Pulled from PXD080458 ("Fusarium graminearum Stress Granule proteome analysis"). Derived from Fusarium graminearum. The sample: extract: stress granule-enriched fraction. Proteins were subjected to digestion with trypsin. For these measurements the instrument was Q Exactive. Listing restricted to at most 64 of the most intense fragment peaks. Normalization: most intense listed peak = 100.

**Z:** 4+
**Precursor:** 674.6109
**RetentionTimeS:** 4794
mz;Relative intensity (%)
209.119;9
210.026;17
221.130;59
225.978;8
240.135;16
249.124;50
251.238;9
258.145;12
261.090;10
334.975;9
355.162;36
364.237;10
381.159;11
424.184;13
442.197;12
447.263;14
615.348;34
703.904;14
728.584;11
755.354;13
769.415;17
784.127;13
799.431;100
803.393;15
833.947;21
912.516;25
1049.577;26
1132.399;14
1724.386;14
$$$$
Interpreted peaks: 447.263 [y4]; 615.348 [y6 +PA]; 799.431 [y8 +PS]; 912.516 [y9 +L]; 1049.577 [y10 +H]; 703.904 [y13^2+ +MIL]; 769.415 [y14^2+ +M]; 833.947 [y15^2+ +E]; 249.124 [b2 +TF]; 803.393 [b8]; 258.145 [y2-NH3]; 221.130 [a2]; 240.135 [internal PAA]; 261.090 [internal EM]; 355.162 [internal PAAD]; 364.237 [internal ILH]; 442.197 [internal PAADS]
Assignment: TFLPAADSLLEMMILHLPSPATAQK
How sure: very likely, 90%
Mods: none
Precursor mass error: +0.7 ppm
Matched intensity: 77%
Backbone bonds with an ion: 10 of 24
Species: Gibberella zeae
Observed mass: 2694.414 Da